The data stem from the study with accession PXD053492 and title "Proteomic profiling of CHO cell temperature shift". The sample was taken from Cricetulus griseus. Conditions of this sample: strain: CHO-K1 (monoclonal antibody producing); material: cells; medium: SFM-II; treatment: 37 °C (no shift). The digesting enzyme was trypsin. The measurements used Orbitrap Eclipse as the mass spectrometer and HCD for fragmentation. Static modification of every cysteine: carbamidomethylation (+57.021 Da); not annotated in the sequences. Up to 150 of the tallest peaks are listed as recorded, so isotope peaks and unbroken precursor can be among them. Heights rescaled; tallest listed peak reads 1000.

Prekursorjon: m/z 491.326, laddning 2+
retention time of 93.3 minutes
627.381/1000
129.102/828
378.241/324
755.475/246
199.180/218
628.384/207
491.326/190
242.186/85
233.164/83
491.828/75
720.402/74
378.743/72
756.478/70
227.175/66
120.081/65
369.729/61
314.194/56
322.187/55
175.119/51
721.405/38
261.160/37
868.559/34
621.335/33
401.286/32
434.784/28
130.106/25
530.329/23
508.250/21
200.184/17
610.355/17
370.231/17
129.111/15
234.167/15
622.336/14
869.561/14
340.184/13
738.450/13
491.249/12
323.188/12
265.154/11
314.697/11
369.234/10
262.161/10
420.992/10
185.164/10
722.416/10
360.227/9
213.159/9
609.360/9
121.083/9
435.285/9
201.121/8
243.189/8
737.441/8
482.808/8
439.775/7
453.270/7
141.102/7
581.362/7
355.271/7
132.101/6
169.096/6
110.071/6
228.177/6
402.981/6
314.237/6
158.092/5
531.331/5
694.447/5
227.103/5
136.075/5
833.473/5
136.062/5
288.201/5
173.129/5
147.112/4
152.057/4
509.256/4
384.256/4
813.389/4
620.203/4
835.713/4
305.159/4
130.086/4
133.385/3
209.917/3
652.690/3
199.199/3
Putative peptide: ILKEPIIR - low; or ILKPEIIR - low
These differ by one swap of neighbours.
Precursor neutral mass: 980.637 Da
Matched peaks, assuming the first:
ion	m/z
y(1)	175.119
y(2)	288.201
y(3)	401.286
y(5)	627.381
y(5) 2+	314.194
y(6)	755.475
y(6) 2+	378.241
y(7)	868.559
y(7) 2+	434.784
b(2)	227.175
b(3)	355.271
b(5)	581.362
b(6)	694.447
y(1)-NH3	158.092
y(3)-NH3	384.256
y(5)-NH3	610.355
y(6)-NH3	738.450
y(6)-H2O 2+	369.234
y(6)-NH3 2+	369.729
a(2)	199.180
p-NH3 2+	482.808
p 2+	491.326
int(EP)	227.103
int(LK)	242.186
int(EPI)	340.184
int(EPII)	453.270
a(2) isotope	200.184
b(2) isotope	228.177
int(LK) isotope	243.189
y(5) 2+ isotope	314.697
y(6)-NH3 2+ isotope	370.231
y(6) 2+ isotope	378.743
y(7) 2+ isotope	435.285
p 2+ isotope	491.828
y(5) isotope	628.384
y(6) isotope	756.478
y(7) isotope	869.561
Another precursor seems to contribute: FIVIADFR [z=2] - b(2) 261.160, y(2) 322.187, b(3) 360.227, y(4) 508.250, y(5) 621.335, y(6) 720.402